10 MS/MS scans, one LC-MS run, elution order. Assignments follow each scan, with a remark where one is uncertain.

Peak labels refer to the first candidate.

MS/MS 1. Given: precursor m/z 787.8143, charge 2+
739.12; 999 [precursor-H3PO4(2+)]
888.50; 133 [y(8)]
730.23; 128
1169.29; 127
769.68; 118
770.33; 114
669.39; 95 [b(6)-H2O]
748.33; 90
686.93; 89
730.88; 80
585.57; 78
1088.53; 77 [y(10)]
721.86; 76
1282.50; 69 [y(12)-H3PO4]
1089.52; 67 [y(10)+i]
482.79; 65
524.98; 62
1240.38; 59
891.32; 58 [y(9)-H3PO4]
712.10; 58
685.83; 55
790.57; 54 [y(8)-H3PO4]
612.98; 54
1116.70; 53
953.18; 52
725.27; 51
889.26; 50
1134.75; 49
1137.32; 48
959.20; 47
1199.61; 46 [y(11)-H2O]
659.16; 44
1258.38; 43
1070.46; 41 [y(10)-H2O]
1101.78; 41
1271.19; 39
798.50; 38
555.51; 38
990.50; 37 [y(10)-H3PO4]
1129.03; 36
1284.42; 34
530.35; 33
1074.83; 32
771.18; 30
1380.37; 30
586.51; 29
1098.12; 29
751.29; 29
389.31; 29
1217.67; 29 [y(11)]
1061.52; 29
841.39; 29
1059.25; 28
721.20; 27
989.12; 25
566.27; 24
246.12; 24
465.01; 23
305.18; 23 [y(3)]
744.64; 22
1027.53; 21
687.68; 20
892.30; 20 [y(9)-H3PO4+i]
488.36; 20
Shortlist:
1. GHYEVTGS(+79.97)DDETGK (0.50)
2. GHYEVTGSDDET(+79.97)GK (0.30)
3. GHYEVT(+79.97)GSDDETGK (0.05)
Too few site-determining ions to place the modification firmly.

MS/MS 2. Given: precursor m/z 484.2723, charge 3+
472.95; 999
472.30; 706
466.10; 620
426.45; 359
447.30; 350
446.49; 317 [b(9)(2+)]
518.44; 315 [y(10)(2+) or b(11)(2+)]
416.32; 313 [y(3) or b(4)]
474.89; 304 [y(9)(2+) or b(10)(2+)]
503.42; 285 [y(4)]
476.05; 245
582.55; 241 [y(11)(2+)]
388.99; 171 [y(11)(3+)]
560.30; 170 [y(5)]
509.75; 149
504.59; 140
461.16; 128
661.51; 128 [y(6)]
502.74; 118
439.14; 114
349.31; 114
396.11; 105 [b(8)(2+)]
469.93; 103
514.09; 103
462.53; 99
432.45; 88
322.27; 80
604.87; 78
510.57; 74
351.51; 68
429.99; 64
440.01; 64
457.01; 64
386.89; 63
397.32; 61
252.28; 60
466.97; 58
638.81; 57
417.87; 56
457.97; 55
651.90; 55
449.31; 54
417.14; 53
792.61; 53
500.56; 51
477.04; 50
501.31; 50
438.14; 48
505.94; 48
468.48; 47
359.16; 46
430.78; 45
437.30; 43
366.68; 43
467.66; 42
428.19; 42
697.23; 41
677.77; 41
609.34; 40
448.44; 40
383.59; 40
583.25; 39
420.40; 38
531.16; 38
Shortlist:
1. VSTKSVSTTGSLQR (0.95)
Theoretical neutral mass: 1449.7787 Da | Matched intensity: 27% | Backbone bonds with an ion: 4 of 13 | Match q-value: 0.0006

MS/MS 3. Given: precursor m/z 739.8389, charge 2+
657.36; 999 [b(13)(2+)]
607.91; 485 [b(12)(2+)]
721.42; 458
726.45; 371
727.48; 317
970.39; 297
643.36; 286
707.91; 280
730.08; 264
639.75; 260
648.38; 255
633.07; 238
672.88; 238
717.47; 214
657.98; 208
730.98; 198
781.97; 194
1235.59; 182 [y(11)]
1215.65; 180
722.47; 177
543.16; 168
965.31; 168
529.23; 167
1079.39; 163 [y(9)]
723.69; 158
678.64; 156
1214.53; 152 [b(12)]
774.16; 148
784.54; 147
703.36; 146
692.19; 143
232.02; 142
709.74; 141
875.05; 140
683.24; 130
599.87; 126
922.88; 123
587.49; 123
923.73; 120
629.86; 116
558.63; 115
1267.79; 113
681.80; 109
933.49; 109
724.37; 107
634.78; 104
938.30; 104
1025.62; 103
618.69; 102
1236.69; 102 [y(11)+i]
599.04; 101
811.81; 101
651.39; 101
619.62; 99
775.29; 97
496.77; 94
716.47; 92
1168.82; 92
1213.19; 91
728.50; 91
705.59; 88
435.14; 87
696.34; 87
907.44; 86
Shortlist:
1. VSGGVDMSSHQEVF (0.30)
2. something unlisted (0.70)

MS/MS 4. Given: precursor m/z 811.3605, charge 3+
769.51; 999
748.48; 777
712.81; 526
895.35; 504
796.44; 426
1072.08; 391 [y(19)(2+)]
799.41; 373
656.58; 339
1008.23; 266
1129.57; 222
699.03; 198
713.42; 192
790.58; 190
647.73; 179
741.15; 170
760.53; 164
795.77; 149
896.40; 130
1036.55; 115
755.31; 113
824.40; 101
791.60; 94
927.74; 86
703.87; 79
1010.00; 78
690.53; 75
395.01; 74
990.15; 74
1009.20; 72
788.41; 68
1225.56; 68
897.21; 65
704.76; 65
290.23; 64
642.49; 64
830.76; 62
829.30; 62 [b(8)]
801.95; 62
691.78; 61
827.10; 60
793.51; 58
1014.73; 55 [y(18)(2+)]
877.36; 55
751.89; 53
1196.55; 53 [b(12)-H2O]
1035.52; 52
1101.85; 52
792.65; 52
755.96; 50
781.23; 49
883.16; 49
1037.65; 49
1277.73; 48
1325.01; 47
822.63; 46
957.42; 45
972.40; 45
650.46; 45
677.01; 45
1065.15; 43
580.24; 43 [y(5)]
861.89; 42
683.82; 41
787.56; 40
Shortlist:
1. QGTDAVRTLSNAEDYLDDEDSD selected as M+3 (0.55)
2. something unlisted (0.45)

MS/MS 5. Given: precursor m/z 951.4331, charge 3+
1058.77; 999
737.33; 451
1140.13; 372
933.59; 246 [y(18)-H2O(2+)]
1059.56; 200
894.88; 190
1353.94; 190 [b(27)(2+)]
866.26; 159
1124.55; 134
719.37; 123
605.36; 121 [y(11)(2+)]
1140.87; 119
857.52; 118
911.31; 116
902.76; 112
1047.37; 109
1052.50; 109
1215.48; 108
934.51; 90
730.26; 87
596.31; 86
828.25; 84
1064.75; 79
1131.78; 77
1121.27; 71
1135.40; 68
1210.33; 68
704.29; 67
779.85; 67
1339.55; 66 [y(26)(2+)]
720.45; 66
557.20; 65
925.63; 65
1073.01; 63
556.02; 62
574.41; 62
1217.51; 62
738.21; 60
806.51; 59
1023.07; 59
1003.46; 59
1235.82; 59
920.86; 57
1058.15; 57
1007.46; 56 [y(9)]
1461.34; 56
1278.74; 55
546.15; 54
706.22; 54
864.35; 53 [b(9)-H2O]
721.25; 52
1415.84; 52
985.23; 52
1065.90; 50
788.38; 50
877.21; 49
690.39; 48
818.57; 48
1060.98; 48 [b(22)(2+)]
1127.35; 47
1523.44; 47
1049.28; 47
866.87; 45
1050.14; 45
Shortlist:
1. SSLSGQ(+0.98)SSM(+15.99)SGQTVSTTDSSTSNRESVK (0.35)
2. SSLSGQSSM(+15.99)SGQTVSTTDSSTSNRESVK selected as M+1 (0.10)
3. SSLSGQSSM(+15.99)SGQ(+0.98)TVSTTDSSTSNRESVK (0.05)
4. something unlisted (0.50)
Either deamidation, or the instrument picked a heavier isotope.

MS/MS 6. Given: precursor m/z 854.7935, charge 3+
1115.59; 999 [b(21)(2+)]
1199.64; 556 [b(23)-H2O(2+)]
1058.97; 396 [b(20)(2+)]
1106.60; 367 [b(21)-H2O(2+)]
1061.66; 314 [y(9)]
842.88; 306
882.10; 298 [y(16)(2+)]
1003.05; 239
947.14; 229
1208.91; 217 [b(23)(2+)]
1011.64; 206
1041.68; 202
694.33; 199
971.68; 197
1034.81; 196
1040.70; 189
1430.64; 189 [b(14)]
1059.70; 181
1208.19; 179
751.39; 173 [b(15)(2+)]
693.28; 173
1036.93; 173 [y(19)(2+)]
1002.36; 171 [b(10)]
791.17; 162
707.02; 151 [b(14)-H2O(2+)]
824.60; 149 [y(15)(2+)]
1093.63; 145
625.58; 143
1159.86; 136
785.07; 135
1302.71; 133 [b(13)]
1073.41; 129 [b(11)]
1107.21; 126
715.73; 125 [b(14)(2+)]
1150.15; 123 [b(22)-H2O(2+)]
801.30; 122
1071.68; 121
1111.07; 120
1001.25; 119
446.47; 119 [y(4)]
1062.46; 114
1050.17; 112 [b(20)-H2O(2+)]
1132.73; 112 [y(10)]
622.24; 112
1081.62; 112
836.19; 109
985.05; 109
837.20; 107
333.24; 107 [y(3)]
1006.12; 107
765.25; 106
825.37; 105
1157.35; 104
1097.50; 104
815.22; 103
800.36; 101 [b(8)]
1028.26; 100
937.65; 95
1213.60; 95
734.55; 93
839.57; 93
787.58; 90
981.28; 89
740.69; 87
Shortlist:
1. SSTQSPLVDSATQQAFQNLLLSVK (0.90)
Theoretical neutral mass: 2561.3337 Da | Matched intensity: 47% | Backbone bonds with an ion: 11 of 23 | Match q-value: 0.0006

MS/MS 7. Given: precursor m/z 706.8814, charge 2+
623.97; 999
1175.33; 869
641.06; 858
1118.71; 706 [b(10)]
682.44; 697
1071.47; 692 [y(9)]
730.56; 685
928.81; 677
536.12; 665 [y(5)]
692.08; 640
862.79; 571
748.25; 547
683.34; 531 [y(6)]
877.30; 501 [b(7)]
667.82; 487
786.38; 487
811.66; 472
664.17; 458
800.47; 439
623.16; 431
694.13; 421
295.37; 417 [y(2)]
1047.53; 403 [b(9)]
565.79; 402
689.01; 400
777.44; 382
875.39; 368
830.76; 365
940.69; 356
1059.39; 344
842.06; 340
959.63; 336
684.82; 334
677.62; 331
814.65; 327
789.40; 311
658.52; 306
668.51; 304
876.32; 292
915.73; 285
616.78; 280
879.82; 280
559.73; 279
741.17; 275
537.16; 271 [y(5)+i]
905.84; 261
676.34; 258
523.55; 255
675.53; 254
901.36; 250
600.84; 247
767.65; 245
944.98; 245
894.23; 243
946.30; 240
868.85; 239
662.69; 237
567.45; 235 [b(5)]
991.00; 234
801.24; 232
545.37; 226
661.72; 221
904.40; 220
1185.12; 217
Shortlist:
1. VIEPQYFGLAYL (0.75)
2. something unlisted (0.25)

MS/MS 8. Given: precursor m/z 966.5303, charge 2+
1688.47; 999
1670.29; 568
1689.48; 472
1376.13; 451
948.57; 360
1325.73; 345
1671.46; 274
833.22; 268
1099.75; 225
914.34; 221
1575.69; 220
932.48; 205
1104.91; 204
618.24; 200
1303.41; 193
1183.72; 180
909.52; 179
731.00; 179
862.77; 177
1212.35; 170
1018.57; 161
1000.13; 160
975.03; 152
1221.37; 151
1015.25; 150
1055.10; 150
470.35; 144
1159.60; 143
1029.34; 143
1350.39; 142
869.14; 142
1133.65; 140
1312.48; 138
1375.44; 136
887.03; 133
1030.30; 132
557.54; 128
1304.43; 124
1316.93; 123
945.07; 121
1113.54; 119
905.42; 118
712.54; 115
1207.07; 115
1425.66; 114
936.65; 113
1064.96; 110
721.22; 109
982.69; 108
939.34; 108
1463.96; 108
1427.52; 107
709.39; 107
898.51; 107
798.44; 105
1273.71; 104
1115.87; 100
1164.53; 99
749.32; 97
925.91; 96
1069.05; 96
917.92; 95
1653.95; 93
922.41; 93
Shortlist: not identified

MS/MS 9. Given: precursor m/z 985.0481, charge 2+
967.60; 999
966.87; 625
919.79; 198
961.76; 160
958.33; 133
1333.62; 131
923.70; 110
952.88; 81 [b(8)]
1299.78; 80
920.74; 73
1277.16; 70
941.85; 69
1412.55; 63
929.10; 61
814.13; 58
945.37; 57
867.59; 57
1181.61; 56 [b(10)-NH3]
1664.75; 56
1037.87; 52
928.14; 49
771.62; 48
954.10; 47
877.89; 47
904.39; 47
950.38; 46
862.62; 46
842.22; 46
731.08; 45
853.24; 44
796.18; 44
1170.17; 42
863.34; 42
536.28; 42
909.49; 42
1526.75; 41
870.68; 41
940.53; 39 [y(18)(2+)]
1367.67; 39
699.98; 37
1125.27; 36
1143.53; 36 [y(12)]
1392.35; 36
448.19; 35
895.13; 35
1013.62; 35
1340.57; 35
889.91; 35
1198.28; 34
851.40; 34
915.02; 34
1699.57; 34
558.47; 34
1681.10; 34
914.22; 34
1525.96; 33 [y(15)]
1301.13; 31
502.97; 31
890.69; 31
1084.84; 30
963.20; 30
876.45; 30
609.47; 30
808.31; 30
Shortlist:
1. SLLQILRQDMTPGGGPGAR selected as M+2 (0.40)
2. DRATNSKATTPKPQKPTK (0.20)
3. something unlisted (0.40)
More than one peptide fits the precursor and some of the fragments.

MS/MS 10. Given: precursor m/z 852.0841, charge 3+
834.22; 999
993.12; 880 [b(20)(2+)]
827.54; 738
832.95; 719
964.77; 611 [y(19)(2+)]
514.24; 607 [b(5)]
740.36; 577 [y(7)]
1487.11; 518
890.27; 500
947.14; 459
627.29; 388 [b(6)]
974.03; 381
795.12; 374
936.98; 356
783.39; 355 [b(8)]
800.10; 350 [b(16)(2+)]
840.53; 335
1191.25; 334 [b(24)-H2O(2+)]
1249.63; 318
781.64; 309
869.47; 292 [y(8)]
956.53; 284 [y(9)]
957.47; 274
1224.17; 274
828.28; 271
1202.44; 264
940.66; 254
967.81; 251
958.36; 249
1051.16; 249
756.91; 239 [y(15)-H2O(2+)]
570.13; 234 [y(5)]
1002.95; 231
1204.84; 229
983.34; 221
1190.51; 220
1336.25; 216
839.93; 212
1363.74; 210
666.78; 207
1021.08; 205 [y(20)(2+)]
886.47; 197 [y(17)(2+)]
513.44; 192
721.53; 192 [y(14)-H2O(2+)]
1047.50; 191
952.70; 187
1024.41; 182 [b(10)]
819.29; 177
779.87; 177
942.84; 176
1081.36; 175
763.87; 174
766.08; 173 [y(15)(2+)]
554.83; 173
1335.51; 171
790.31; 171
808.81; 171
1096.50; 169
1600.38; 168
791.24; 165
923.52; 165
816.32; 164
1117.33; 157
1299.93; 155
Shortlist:
1. DPTSLLGVLQAEADSTSEGLEDAVH (0.90)
Theoretical neutral mass: 2553.2082 Da | Matched intensity: 32% | Backbone bonds with an ion: 8 of 24 | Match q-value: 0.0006

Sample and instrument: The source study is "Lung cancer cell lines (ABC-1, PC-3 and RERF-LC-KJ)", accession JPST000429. Species of origin: Homo sapiens. Proteins were cut into peptides with trypsin. Instrument: LTQ Orbitrap; fragmentation: CID. Fragment m/z values are accurate only to about 0.5.